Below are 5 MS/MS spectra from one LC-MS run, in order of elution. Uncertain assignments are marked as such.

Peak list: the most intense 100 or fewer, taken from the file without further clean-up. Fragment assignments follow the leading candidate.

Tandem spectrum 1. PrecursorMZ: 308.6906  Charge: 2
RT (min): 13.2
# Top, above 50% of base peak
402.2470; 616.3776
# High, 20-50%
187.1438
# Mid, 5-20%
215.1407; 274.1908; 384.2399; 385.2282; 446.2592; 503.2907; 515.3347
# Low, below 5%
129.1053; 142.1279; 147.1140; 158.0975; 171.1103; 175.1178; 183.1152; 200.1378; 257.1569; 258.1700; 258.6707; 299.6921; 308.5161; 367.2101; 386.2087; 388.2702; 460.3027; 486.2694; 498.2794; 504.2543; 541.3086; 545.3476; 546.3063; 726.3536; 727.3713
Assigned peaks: no assignments
Possible sequences: no reliable match
Observed mass: 615.367 Da

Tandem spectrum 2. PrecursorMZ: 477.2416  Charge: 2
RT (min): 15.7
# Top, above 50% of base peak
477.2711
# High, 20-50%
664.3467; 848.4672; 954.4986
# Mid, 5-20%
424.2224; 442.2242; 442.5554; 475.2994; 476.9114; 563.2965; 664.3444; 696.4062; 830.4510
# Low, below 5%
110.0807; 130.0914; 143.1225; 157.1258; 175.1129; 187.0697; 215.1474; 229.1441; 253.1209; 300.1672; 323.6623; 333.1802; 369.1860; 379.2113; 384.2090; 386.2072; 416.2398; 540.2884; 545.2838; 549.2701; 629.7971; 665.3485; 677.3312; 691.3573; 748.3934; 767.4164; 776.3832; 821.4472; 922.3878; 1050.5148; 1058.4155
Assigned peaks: no assignments
Possible sequences: unidentified
Observed mass: 952.469 Da

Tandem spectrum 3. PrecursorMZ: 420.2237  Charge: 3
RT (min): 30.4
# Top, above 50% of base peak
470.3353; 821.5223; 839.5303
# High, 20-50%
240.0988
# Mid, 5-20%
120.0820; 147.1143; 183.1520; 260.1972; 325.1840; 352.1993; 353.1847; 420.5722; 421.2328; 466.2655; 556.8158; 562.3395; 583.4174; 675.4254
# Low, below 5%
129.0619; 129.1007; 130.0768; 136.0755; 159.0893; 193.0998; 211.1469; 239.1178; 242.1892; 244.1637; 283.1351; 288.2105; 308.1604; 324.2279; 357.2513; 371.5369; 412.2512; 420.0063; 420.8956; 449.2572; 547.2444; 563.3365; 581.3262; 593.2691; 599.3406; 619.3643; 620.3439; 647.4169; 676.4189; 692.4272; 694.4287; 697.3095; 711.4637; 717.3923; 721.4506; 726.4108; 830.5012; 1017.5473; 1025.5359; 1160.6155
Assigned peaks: no assignments
Possible sequences: unidentified
Observed mass: 1257.649 Da

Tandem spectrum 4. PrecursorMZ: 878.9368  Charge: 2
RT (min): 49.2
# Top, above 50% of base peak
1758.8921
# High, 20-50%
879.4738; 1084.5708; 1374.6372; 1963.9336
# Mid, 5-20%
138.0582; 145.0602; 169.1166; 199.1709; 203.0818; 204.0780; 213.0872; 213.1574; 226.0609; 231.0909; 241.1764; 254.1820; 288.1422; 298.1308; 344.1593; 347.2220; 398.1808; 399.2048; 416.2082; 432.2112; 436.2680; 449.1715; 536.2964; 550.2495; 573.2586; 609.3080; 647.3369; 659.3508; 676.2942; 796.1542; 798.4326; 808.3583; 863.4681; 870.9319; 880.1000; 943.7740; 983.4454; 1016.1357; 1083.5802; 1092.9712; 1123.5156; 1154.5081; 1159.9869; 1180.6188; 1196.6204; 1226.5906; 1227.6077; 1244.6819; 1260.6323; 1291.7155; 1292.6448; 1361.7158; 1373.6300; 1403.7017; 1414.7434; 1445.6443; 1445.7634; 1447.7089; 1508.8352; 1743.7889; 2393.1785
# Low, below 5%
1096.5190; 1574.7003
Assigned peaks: no assignments
Possible sequences: not identified
Observed mass: 1755.859 Da

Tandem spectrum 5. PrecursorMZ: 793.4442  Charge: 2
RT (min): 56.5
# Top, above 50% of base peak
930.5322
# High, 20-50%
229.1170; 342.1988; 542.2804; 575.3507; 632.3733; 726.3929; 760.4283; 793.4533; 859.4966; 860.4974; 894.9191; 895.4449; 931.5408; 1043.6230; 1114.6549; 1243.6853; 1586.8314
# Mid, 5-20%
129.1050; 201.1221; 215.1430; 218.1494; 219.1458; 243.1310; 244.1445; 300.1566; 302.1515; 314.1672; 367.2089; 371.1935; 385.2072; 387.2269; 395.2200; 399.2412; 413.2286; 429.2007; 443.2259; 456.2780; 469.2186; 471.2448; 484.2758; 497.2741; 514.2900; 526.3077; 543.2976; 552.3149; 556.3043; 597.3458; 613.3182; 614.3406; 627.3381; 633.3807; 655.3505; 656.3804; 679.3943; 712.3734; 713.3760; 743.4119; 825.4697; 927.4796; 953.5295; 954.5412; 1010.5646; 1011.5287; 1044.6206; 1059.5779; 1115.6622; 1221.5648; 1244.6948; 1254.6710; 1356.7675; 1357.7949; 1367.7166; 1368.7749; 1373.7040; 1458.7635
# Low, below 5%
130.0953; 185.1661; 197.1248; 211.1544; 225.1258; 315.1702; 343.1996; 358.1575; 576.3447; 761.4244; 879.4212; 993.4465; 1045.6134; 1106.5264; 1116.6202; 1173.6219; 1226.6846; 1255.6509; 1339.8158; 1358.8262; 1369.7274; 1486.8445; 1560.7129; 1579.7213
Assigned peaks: 218.15 (y2 +KA), 575.35 (y5 +PFI), 632.37 (y6 +G), 760.43 (y7 +Q), 859.50 (y8 +V), 930.53 (y9 +A), 1043.62 (y10 +I), 1114.65 (y11 +A), 1243.69 (y12 +E), 1356.77 (y13 +I), 743.41 (y14(2+) +E), 229.12 (b2 +VE), 342.20 (b3 +I), 471.24 (b4 +E), 542.28 (b5 +A), 655.35 (b6 +I), 726.39 (b7 +A), 825.47 (b8 +V), 953.53 (b9 +Q), 1010.56 (b10 +G), 1254.67 (b12 +PF), 1367.72 (b13 +I), 1226.68 (y12-NH3), 201.12 (a2), 514.29 (a5), 225.13 (internal-EI-H2O), 243.13 (internal-EI), 302.15 (internal-GPF), 314.17 (internal-IEA), 385.21 (internal-EAIA), 315.17 (internal-IEA iso1), 343.20 (b3 iso1), 576.34 (y5 iso1), 633.38 (y6 iso1), 761.42 (y7 iso1), 860.50 (y8 iso1), 931.54 (y9 iso1), 954.54 (b9 iso1), 1044.62 (y10 iso1), 1045.61 (y10 iso2), 1115.66 (y11 iso1), 1244.69 (y12 iso1)
Possible sequences:
1) VEIEAIAVQGPFIKA as its M+1 isotope, probable, 90%
Mods: none | Observed mass: 1584.874 Da (M+1 peak)

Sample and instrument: Cleavage enzyme: trypsin.